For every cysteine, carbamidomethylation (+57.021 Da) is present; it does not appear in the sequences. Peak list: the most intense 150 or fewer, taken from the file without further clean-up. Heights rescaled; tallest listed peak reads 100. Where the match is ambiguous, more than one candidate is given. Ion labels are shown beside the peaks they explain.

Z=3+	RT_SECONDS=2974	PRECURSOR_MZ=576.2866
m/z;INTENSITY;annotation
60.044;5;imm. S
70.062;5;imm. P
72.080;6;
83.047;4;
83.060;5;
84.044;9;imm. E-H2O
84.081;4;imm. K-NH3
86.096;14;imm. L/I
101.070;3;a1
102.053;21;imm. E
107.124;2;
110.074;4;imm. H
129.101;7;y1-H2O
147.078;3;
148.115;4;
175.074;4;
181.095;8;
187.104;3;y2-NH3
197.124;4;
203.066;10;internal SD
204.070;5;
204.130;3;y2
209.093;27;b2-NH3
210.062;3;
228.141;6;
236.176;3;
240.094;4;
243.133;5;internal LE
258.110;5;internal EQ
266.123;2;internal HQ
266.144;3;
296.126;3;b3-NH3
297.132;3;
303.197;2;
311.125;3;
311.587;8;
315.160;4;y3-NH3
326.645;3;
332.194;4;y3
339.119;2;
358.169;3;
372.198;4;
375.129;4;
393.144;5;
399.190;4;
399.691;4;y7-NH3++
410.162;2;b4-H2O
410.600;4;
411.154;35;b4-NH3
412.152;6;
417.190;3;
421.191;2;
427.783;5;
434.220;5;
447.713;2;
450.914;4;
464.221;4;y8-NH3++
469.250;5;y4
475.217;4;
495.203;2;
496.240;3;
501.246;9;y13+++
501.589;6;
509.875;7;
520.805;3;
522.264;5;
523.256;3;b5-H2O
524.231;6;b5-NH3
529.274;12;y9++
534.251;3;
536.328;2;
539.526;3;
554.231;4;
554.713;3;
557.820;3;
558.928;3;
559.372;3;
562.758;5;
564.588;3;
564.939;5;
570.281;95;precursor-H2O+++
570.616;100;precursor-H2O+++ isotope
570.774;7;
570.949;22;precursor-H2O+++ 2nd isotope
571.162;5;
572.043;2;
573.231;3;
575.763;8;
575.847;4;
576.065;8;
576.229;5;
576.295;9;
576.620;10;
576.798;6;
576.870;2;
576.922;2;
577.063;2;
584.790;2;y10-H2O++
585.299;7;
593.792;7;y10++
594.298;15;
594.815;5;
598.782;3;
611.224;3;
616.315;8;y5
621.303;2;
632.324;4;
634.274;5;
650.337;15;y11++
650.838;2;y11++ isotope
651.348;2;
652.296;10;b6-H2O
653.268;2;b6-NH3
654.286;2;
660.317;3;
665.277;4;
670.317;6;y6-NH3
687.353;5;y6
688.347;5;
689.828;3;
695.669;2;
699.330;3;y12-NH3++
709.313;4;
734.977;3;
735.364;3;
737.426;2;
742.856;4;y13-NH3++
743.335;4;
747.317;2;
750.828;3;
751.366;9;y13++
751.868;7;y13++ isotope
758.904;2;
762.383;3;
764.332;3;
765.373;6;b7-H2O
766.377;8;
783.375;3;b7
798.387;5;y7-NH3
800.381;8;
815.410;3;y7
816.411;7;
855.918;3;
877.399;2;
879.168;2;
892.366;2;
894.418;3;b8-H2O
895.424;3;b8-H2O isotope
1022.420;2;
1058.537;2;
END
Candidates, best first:
  QPSDLELEQAFHQGK 0.99
Modifications: none; Calculated monoisotopic mass: 1725.8322 Da; Backbone bonds with an ion: 11 of 14; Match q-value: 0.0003; Neutral mass: 1725.838 Da

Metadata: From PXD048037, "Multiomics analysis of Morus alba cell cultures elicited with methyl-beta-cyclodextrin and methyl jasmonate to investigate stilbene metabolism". Sample species: Morus alba. Sample details: material: suspension culture cells; extract: total protein, phenol extraction, tryptic digest; treatment: control (unelicited); time: 72 h. Peptides were produced with trypsin as the protease. Spectra from 6550 iFunnel Q-TOF LC/MS, fragmentation method CID.